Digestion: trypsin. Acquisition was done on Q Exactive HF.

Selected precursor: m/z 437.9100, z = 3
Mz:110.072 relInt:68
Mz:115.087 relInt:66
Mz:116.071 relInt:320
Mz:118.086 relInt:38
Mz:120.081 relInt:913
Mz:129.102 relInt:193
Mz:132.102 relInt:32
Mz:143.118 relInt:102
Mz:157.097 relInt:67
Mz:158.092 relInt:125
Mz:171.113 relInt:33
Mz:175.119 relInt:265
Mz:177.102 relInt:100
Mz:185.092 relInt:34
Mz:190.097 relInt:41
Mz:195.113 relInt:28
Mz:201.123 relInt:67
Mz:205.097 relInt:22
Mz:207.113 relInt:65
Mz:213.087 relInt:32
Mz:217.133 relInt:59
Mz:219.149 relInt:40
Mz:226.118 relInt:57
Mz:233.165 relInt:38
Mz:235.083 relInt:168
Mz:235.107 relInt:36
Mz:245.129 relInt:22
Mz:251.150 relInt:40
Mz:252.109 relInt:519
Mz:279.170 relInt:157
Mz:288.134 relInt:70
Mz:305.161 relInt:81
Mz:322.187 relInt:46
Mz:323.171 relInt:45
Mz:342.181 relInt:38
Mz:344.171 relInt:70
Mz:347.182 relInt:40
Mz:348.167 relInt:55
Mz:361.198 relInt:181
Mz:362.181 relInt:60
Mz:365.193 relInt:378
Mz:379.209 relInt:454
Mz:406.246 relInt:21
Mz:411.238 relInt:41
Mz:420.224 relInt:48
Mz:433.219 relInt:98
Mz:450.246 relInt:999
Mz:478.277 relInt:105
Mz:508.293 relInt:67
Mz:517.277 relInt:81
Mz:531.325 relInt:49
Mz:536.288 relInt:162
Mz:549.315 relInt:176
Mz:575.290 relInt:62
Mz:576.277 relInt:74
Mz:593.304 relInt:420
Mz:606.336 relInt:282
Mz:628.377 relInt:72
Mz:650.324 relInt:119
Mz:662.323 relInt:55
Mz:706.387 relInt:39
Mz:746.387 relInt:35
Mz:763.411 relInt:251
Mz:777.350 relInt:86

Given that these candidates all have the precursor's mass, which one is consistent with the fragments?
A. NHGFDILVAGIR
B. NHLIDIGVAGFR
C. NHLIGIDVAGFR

Which one? B, NHLIDIGVAGFR. Matches (b and y ions) = 2 for A, 12 for B and 9 for C.

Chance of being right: 0.99
Assigned peaks: Imm-H at 110.072, Imm-F at 120.081, internal GV-CO at 129.102, internal IG-CO at 143.118, internal GV at 157.097, y1-NH3 at 158.092, internal IG at 171.113, y1 at 175.119, internal GF-CO at 177.102, internal GF at 205.097, b2-NH3 at 235.083, internal HL at 251.150, b2 at 252.109, y2-NH3 at 305.161, y2 at 322.187, b3-H2O at 347.182, b3-NH3 at 348.167, y3-H2O at 361.198, y3-NH3 at 362.181, b3 at 365.193, y3 at 379.209, y4-NH3 at 433.219, y4 at 450.246, b4 at 478.277, y5 at 549.315, b5-H2O at 575.290, b5-NH3 at 576.277, b5 at 593.304, y6 at 606.336, b6 at 706.387, b7-NH3 at 746.387, b7 at 763.411